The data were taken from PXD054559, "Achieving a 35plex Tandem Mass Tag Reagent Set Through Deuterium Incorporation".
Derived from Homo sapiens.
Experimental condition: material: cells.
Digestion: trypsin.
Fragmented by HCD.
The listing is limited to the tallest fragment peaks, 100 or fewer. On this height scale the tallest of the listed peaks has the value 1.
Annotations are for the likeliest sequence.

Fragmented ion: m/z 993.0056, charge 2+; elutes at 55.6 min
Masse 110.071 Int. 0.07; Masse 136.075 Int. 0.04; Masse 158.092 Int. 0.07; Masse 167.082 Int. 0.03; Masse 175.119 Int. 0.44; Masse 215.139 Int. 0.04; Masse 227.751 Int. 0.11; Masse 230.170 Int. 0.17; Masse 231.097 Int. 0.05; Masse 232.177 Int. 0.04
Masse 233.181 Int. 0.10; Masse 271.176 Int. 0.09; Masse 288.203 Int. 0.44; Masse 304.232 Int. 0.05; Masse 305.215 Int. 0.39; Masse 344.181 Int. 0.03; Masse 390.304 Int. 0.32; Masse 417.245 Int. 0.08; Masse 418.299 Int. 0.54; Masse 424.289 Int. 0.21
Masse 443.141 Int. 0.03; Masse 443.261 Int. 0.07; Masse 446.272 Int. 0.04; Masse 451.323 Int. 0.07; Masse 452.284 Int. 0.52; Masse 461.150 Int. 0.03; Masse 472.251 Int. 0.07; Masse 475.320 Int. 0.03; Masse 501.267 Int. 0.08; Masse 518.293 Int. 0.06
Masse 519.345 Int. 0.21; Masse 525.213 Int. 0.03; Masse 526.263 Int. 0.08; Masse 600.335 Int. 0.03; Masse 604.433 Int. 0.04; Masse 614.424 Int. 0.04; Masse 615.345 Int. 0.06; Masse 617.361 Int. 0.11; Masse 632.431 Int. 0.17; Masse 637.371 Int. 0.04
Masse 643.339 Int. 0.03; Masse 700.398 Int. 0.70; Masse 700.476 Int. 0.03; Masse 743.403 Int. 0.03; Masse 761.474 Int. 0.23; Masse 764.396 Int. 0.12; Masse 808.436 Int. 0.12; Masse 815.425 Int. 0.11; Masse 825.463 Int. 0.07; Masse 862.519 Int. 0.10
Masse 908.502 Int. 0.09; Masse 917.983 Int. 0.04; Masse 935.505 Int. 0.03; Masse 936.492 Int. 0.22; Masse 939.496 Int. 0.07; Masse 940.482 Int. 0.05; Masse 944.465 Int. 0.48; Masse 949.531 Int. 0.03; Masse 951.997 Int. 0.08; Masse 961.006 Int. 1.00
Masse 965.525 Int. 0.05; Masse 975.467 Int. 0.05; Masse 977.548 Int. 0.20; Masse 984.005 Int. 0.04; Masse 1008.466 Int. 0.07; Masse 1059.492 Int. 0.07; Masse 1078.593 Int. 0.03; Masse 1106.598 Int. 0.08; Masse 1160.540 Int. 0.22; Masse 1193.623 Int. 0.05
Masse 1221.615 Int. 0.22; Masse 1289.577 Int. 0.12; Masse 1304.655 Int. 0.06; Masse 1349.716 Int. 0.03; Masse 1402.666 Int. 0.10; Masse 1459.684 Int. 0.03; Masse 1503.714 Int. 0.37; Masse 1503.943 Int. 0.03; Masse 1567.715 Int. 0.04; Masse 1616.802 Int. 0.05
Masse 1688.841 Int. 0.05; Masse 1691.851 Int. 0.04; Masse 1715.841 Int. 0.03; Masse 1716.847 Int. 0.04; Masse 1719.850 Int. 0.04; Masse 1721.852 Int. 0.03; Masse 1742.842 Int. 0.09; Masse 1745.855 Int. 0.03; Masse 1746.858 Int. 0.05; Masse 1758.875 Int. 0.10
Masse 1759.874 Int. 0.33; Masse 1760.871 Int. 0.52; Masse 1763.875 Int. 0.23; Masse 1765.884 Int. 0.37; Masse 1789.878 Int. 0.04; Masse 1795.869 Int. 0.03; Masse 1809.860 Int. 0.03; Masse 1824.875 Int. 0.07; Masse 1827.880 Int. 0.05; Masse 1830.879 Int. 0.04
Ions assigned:
y1-NH3+	158.092
y1+	175.119
y2-NH3+	271.176
y2+	288.203
tag ion	305.215
internal TLE	344.181
a1+	390.304
y3+	417.245
b1+	418.299
internal TDED	461.150
y4-NH3+	501.267
y4+	518.293
b2+	519.345
y5-NH3+	600.335
a3+	604.433
b3-H2O+	614.424
y5+	617.361
b3+	632.431
y6-CH4SO+	700.398
b4+	761.474
y6+	764.396
y7-CH4SO+	815.425
b5+	862.519
y8-CH4SO+	944.465
parent-CH4SO++	961.006
b6+	977.548
parent-H2O++	984.005
y8+	1008.466
y9-CH4SO+	1059.492
a7+	1078.593
b7+	1106.598
y10-CH4SO+	1160.540
a8+	1193.623
b8+	1221.615
y11-CH4SO+	1289.577
b9-CH4SO+	1304.655
y12-CH4SO+	1402.666
y13-CH4SO+	1503.714
y13+	1567.715
Peptide call: [+304.2071]-ITLETDEDM[+15.9949]VTEIR, confident, 99%
Modifications: a TMTpro tag on the N-terminus and oxidation on M9
Formula: C77[13C]7H142N18[15N]2O32S
Monoisotopic mass: 1983.9995 Da
Intensity explained: 59%
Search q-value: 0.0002
Taxon: Homo sapiens
Observed mass: 1983.997 Da